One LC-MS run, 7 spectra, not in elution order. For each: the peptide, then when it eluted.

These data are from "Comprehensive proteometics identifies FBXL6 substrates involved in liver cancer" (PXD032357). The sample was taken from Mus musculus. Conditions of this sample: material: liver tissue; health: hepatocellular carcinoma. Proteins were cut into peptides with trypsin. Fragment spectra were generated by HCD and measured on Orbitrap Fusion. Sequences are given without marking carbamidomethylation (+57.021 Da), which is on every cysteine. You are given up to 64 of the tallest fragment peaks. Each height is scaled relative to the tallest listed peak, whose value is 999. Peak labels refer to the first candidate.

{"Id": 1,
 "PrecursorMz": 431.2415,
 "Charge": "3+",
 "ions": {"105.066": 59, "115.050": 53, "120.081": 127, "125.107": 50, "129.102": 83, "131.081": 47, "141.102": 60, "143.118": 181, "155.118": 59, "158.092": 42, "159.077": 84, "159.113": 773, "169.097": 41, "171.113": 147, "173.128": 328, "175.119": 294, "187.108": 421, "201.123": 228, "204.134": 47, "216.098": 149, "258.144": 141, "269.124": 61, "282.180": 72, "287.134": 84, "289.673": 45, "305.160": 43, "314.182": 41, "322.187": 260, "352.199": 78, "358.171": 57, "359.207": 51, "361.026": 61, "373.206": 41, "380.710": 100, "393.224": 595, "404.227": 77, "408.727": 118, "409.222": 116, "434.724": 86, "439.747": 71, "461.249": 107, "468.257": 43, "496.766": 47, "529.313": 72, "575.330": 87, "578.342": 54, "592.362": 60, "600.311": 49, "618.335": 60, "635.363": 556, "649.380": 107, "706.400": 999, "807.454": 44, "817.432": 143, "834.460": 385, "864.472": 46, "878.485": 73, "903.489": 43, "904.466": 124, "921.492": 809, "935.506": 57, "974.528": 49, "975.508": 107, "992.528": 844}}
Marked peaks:
mz,ion
175.119,y1
322.187,y2
393.224,y3
635.363,y4
706.400,y5
834.460,y6
921.492,y7
461.249,y7^2+
992.528,y8
496.766,y8^2+
201.123,b2
158.092,y1-17
305.160,y2-17
618.335,y4-17
817.432,y6-17
409.222,y6-17^2+
904.466,y7-17
975.508,y8-17
282.180,b3-18
173.128,a2
131.081,internal AS-28
143.118,internal VA-28
159.077,internal AS
159.113,internal SV-28
169.097,internal SV-18
171.113,internal VA
187.108,internal SV
216.098,internal SQ
258.144,internal SVA
269.124,internal ASQ-18
287.134,internal ASQ
314.182,internal AK(+114.04)
358.171,internal ASQA
120.081,imm(F)
Best match: LSVASQAK(+114.04)AFR
Conf.: 99%
Recorded at 12.7 min

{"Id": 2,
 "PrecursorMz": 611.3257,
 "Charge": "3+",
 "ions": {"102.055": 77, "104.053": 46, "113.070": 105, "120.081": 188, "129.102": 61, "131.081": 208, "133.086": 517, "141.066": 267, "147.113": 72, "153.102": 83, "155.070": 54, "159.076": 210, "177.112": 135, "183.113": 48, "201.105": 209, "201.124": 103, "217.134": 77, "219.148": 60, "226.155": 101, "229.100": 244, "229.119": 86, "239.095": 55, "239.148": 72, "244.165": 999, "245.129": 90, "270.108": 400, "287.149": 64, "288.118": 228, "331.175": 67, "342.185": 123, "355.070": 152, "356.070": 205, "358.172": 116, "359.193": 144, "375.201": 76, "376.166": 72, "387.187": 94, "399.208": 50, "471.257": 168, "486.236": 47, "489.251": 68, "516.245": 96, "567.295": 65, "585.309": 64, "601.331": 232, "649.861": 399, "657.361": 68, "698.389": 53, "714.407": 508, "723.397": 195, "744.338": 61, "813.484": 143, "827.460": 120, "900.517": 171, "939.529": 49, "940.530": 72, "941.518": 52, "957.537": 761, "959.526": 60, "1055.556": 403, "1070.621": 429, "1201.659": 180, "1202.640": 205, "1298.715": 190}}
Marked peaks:
mz,ion
147.113,y1
244.165,y2
359.193,y3
601.331,y4
813.484,y6
900.517,y7
957.537,y8
1070.621,y9
1201.659,y10
1298.715,y11
649.861,y11^2+
723.397,y12^2+
159.076,b2
288.118,b3
387.187,b4
129.102,y1-18
226.155,y2-18
939.529,y8-18
141.066,b2-18
270.108,b3-18
516.245,b5-18
744.338,b7-18
131.081,a2
201.105,internal PM-28
201.124,internal EV-28
217.134,internal FP-28
229.100,internal PM
229.119,internal EV
245.129,internal FP
342.185,internal PML
358.172,internal K(+114.04)D
399.208,internal PMLG
471.257,internal LK(+114.04)D
486.236,internal PMLGS
489.251,internal FPML
585.309,internal PMLGSV
102.055,imm(E)
104.053,imm(M)
120.081,imm(F)
Best match: GTEVFPMLGSVLK(+114.04)DPK
Conf.: 99%
Recorded at 37.0 min

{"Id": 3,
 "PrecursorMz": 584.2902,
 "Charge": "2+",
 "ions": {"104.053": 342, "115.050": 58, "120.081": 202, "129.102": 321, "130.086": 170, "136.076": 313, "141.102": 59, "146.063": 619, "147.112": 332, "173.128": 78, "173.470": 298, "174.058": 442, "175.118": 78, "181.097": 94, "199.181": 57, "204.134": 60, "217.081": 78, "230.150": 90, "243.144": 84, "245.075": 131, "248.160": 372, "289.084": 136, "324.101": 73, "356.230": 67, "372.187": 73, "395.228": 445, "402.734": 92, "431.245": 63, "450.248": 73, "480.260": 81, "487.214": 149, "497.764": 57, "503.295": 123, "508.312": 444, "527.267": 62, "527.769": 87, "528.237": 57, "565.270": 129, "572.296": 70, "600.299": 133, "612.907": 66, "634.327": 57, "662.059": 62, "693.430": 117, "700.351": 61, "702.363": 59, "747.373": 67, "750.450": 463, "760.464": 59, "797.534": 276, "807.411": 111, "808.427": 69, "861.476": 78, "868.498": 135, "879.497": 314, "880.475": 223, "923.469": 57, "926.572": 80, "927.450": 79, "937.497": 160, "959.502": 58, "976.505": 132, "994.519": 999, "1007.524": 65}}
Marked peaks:
mz,ion
147.112,y1
248.160,y2
395.228,y3
508.312,y4
750.450,y5
879.497,y6
994.519,y7
497.764,y7^2+
174.058,b1
289.084,b2
129.102,y1-18
130.086,y1-17
230.150,y2-18
861.476,y6-18
431.245,y6-18^2+
976.505,y7-18
146.063,a1
217.081,internal DE-28
245.075,internal DE
356.230,internal K(+114.04)L
372.187,internal EK(+114.04)
487.214,internal DEK(+114.04)
503.295,internal K(+114.04)LF
600.299,internal DEK(+114.04)L
104.053,imm(M)
120.081,imm(F)
Best match: (+42.01)-MDEK(+114.04)LFTK
Conf.: 99%
Recorded at 22.3 min

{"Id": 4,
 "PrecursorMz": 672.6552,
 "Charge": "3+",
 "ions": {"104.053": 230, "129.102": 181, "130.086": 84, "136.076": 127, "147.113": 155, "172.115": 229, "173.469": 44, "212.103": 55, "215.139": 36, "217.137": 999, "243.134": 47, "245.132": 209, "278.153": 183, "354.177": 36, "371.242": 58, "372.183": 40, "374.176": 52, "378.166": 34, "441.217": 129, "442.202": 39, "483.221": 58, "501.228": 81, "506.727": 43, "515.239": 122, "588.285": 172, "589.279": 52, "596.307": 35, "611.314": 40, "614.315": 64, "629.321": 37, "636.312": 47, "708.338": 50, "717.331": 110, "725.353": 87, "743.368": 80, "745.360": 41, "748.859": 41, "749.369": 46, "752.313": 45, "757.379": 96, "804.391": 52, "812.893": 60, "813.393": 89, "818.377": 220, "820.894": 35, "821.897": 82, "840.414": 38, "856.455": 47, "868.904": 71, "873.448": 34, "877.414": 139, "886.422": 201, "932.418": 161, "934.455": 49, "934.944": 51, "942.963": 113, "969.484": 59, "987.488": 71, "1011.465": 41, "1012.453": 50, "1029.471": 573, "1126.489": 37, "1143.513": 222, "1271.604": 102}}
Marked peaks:
mz,ion
147.113,y1
278.153,y2
441.217,y3
588.285,y4
717.331,y5
818.377,y6
932.418,y7
1029.471,y8
515.239,y8^2+
1143.513,y9
1271.604,y10
636.312,y10^2+
757.379,y11^2+
821.897,y12^2+
886.422,y13^2+
942.963,y14^2+
245.132,b2
374.176,b3
745.360,b5
873.448,b6
987.488,b7
129.102,y1-18
130.086,y1-17
1011.465,y8-18
1012.453,y8-17
506.727,y8-17^2+
1126.489,y9-17
748.859,y11-17^2+
812.893,y12-18^2+
813.393,y12-17^2+
877.414,y13-18^2+
934.455,y14-17^2+
969.484,b7-18
217.137,a2
212.103,internal NP
215.139,internal LE-28
243.134,internal LE
371.242,internal K(+114.04)K
378.166,internal TEF
483.221,internal EEK(+114.04)-18
501.228,internal EEK(+114.04)
614.315,internal LEEK(+114.04)
629.321,internal EEK(+114.04)K
104.053,imm(M)
136.076,imm(Y)
Best match: MLEEK(+114.04)KNPNTEFYMK
Conf.: 98%
Recorded at 13.8 min

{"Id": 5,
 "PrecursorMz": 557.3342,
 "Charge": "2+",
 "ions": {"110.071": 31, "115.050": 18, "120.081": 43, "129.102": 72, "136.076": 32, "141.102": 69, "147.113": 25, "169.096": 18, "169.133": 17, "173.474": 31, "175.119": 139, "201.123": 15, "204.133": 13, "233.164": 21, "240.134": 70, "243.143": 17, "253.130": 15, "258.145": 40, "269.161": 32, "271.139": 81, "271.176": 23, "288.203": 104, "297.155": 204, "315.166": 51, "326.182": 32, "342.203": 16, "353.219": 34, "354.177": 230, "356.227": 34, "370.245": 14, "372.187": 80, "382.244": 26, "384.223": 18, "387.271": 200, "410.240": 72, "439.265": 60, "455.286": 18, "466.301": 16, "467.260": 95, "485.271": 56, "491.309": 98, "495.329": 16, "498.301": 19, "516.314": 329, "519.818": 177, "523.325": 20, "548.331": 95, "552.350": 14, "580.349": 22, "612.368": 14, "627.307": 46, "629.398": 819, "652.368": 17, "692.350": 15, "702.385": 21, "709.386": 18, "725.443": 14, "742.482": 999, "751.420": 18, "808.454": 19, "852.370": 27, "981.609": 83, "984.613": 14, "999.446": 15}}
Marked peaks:
mz,ion
175.119,y1
288.203,y2
387.271,y3
516.314,y4
629.398,y5
742.482,y6
984.613,y7
372.187,b2
485.271,b3
271.176,y2-17
370.245,y3-17
498.301,y4-18
612.368,y5-17
354.177,b2-18
467.260,b3-18
580.349,b4-18
709.386,b5-18
808.454,b6-18
548.331,prec-18^2+
342.203,internal LEV
356.227,internal K(+114.04)I
455.286,internal ILEV
Best match: EK(+114.04)ILEVIR
Conf.: 99%
Recorded at 17.4 min

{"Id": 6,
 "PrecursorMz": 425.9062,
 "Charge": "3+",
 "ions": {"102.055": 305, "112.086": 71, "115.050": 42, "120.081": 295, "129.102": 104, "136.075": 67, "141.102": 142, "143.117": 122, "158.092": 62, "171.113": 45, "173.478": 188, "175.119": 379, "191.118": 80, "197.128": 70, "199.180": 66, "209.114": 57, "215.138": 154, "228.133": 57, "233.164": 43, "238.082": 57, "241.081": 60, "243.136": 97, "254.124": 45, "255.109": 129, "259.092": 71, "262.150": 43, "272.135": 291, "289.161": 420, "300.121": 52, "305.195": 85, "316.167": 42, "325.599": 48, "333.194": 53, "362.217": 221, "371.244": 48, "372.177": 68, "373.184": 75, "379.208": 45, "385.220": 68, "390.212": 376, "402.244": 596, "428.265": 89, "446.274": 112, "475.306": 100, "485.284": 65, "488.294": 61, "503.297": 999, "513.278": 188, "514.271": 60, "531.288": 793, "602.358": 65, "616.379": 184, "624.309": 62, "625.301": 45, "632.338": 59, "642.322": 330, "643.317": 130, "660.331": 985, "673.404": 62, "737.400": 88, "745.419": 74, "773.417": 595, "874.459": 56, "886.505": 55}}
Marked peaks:
mz,ion
175.119,y1
289.161,y2
402.244,y3
531.288,y4
660.331,y5
773.417,y6
886.505,y7
390.212,b2
503.297,b3
616.379,b4
745.419,b5
874.459,b6
158.092,y1-17
272.135,y2-17
385.220,y3-17
513.278,y4-18
642.322,y5-18
373.184,b2-17
485.284,b3-18
362.217,a2
475.306,a3
215.138,internal LE-28
228.133,internal IN
241.081,internal EE-18
243.136,internal LE
259.092,internal EE
372.177,internal LEE
102.055,imm(E)
112.086,imm(R-17)
120.081,imm(F)
Best match: K(+114.04)FILEEINR
Conf.: 99%
Recorded at 22.9 min

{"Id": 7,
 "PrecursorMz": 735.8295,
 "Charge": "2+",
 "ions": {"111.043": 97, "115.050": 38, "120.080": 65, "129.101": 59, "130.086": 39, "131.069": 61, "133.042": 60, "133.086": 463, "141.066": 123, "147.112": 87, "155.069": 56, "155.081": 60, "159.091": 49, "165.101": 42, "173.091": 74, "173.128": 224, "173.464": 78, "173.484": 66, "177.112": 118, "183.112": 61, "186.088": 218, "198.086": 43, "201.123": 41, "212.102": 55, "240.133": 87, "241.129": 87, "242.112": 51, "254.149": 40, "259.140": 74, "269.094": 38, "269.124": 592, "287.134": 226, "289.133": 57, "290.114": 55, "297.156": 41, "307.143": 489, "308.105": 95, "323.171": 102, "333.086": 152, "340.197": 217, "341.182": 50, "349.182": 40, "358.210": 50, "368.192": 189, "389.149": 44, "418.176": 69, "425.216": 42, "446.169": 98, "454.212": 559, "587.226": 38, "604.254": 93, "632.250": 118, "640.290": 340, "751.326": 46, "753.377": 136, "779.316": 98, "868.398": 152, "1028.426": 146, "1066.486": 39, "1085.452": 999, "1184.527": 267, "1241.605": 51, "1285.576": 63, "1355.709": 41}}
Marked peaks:
mz,ion
147.112,y1
307.143,y2
454.212,y3
640.290,y4
753.377,y5
868.398,y6
1028.426,y7
1085.452,y8
1184.527,y9
1285.576,y10
115.050,b2
186.088,b3
287.134,b4
129.101,y1-18
130.086,y1-17
289.133,y2-18
290.114,y2-17
269.124,b4-18
368.192,b5-18
425.216,b6-18
259.140,a4
155.081,internal AT-18
173.091,internal AT
173.128,internal TV-28
183.112,internal TV-18
201.123,internal TV
308.105,internal FC
333.086,internal GCD
389.149,internal CDL
418.176,internal TVGC
446.169,internal GCDL
120.080,imm(F)
133.042,imm(C(cam))
159.091,imm(W)
Best match: GGATVGCDLWFCK
Conf.: 99%
Recorded at 29.2 min